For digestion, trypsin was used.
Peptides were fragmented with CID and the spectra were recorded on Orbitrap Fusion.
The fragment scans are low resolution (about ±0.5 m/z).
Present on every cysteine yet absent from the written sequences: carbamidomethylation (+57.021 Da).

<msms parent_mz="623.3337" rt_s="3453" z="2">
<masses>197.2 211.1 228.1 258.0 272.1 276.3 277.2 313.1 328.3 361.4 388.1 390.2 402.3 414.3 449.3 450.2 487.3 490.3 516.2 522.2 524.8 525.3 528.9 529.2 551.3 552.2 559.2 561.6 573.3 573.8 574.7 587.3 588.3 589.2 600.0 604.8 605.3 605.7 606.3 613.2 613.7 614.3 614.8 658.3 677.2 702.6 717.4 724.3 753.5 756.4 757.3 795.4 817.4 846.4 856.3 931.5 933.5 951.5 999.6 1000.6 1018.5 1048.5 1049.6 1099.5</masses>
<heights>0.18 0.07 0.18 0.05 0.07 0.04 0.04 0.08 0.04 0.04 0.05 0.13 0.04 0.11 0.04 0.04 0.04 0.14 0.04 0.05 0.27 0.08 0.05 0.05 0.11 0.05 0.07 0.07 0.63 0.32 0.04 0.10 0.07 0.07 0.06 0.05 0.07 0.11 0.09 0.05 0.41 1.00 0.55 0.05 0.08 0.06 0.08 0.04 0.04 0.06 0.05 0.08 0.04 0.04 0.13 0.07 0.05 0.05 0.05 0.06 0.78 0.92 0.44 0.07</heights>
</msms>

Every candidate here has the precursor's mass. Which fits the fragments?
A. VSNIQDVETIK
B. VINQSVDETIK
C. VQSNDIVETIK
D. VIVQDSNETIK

Best fit: C

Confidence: very high
Peak annotations: 211.1: b2-NH3, 228.1: b2, 361.4: y3, 490.3: y4, 516.2: a5, 573.8: y10²⁺, 589.2: y5, 614.3: precursor-H2O²⁺, 756.4: b7, 817.4: y7, 931.5: y8, 1000.6: y9-H2O, 1018.5: y9, 1099.5: b10